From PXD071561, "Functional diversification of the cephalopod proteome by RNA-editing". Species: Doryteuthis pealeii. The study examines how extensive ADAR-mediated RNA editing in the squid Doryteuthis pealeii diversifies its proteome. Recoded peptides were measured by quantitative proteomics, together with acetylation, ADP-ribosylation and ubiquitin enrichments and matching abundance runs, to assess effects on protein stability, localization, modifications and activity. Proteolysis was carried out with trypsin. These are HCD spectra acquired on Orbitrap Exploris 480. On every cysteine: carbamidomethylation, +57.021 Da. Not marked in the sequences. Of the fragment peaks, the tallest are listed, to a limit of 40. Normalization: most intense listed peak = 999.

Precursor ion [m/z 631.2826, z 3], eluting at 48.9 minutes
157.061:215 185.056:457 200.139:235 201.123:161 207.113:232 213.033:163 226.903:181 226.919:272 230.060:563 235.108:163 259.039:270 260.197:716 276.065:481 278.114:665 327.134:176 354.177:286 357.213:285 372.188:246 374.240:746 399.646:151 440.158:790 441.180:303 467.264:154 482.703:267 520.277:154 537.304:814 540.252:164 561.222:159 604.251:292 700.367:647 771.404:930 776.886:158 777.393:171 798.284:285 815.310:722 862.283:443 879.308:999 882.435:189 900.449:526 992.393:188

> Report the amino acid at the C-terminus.
Lysine [K].

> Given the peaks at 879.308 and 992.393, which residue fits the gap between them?
The gap equals 113.085 and corresponds to leucine or isoleucine (L/I), which has a residue mass of 113.084.

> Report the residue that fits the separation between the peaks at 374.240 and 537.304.
Observed 163.064, residue mass 163.063, matched to tyrosine (Y).

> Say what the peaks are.
y2 = 260.197; y3 = 374.240; y4 = 537.304; y5 = 700.367; y6 = 771.404; y7 = 900.449; b2 = 276.065; b7 = 879.308; b7++ = 440.158; b8 = 992.393; b9++ = 561.222; y3-NH3 = 357.213; y4-NH3 = 520.277; y7-H2O = 882.435; b7-CH4SO = 815.310; b7-NH3 = 862.283; AY-CO internal = 207.113; AY internal = 235.108; YN internal = 278.114; YY internal = 327.134; YYN internal = 441.180

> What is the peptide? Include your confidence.
CDQM(+15.99)RGDIEAYYNLK
Estimated confidence: 99%

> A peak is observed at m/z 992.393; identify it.
For m/z 992.393, the assignment is b8: the first 8 residues (CDQMRGDI), charge 1+.

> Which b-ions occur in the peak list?
b2, b7, b8 and b9.

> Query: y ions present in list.
y2, y3, y4, y5, y6 and y7.